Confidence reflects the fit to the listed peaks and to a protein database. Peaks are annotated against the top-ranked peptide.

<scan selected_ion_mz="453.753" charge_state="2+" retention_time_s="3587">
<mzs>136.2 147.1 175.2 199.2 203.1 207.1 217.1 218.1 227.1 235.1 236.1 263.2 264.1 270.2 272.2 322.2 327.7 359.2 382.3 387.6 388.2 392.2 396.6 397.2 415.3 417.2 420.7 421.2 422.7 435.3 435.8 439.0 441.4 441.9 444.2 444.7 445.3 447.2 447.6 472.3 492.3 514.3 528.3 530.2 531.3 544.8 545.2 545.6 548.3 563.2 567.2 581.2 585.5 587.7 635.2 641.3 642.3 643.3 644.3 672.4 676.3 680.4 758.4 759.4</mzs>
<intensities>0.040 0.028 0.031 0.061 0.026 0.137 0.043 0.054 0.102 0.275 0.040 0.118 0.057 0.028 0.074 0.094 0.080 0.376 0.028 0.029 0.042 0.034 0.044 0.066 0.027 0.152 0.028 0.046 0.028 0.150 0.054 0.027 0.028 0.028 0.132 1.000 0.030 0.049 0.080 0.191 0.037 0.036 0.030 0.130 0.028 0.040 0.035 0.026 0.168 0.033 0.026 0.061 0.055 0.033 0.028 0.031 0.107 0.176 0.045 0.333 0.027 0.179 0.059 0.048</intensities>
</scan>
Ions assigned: 175.2 (y_1); 272.2 (y_2); 359.2 (y_3); 472.3 (y_4); 672.4 (y_6); 235.1 (b_2); 322.2 (b_3); 435.3 (b_4); 548.3 (b_5); 327.7 (y_6-18^2+); 217.1 (b_2-18); 417.2 (b_4-18); 530.2 (b_5-18); 207.1 (a_2); 444.7 (prec-18^2+); 136.2 (immonium Y); 531.3 (b_5-18 iso1)
Best candidate: AYSLLSPR [almost certain]
Elemental formula: C41H67N11O12
Theoretical neutral mass: 905.4971 Da
Matched intensity: 58%
Cleavages seen: 6 of 7
Taxon: Prymnesium parvum
Residues whose order the peaks leave open: A1-Y2

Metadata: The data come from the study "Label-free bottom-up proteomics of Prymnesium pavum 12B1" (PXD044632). The sample derives from Prymnesium parvum. Bottom-up label-free proteomics of the haptophyte alga Prymnesium parvum strain 12B1, aimed at finding tryptic peptides that confirm expression of the putative giant PKZILLA polyketide synthase proteins. One cell pellet was digested and injected three times as technical replicates. Experimental condition: strain: 12B1; material: lyophilized cell pellet; extract: tryptic peptides (urea/SDS lysate). Cleavage enzyme: trypsin. Fragmentation: CID; instrument: Orbitrap Fusion. MS2 resolution: low (0.5 m/z tolerance).